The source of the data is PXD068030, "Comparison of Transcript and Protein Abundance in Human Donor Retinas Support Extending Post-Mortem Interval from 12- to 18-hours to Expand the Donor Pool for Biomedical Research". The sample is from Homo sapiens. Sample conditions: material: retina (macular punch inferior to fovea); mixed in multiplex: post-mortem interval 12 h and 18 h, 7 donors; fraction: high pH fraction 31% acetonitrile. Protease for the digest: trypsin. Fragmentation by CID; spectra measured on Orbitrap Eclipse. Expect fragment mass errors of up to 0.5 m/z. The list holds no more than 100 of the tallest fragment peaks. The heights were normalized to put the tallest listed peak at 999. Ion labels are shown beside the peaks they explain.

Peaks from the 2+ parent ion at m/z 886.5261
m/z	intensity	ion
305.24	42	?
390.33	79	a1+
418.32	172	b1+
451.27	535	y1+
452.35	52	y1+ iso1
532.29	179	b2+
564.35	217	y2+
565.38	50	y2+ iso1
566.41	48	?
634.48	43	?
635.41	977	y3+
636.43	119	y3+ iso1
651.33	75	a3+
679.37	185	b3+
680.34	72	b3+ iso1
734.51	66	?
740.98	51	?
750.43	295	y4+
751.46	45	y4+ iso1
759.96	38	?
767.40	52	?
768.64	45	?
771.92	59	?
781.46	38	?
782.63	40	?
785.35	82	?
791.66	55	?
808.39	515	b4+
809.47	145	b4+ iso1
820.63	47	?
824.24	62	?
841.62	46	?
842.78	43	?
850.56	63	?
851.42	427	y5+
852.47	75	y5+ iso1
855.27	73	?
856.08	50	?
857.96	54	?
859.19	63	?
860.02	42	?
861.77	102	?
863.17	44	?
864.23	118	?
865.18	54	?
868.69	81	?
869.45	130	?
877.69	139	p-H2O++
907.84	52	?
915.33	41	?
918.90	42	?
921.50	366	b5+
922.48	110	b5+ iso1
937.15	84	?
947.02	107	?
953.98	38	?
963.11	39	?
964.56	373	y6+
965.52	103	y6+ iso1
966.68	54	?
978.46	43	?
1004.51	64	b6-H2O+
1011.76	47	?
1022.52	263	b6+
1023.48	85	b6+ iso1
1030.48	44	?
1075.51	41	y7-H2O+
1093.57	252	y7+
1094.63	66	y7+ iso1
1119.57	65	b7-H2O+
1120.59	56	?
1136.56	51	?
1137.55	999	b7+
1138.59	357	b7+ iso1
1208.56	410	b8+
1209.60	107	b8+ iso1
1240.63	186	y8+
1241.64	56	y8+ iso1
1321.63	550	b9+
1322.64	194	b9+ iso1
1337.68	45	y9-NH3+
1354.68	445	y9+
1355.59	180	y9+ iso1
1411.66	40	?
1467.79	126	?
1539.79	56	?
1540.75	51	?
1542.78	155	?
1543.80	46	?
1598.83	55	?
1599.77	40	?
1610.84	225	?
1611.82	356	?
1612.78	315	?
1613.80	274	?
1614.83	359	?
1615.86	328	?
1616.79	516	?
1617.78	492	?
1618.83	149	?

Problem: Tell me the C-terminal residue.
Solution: Residue: lysine (K).

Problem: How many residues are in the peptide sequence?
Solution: The peptide is 10 residues long.

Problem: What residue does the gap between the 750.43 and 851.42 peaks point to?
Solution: A gap of 100.99 fits threonine (T), residue mass 101.05.

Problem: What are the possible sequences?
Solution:
1. (+304.21)-LNFELTDALK(+304.21) (confidence 0.99)

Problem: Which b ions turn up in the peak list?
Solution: b1, b2, b3, b4, b5, b6, b7, b8 and b9.

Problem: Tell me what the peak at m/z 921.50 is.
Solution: m/z 921.50 is assigned as b5+, that is, the first 5 residues (LNFEL), charge 1+.